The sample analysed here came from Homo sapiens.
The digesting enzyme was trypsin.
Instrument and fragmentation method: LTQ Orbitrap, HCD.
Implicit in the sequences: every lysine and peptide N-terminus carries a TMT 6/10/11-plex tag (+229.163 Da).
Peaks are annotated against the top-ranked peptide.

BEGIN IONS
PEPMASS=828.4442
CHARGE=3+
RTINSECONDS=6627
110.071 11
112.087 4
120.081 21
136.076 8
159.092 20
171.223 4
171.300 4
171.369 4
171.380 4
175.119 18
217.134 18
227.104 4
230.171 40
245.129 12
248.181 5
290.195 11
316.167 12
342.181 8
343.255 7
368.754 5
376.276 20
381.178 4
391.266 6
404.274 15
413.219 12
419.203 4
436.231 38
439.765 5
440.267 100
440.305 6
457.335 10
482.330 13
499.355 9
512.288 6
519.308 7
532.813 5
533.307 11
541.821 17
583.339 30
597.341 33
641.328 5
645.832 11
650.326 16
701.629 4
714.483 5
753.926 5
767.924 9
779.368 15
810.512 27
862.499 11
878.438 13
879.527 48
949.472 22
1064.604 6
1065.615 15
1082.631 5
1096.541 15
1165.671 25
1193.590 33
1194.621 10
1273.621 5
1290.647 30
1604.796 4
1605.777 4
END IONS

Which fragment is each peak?
440.267 is b6^2, 879.527 is b6, 230.171 is cleaved tag, 436.231 is y3, 597.341 is b8^2, 1193.590 is y10, 1290.647 is y11, 949.472 is y8, 120.081 is Imm-F, 159.092 is Imm-W, 175.119 is y1, 217.134 is int. PF-28, 650.326 is y5, 1096.541 is y9, 779.368 is y6, 1065.615 is b7, 878.438 is y7, 482.330 is b2-17, 316.167 is int. PFA, 245.129 is int. PF, 413.219 is int. PPFA, 290.195 is b3-17^2, 645.832 is y11^2, 862.499 is b6-17, 533.307 is b7^2, 499.355 is b2, 767.924 is b11^2, 342.181 is int. PPF, 343.255 is b1, 512.288 is int. PPFAV, 1273.621 is y11-17, 641.328 is int. PPFAVE, 419.203 is y3-17, 381.178 is y6-18^2, 1604.796 is y13, 112.087 is Imm-R-17

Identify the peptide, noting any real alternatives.
IRPPADWQPPFAVEVDNFR
How sure: confident, 99%

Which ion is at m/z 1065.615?
For m/z 1065.615, the assignment is b7: the first 7 residues (IRPPADW), charge 1+.

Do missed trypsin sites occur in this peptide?
Zero missed sites.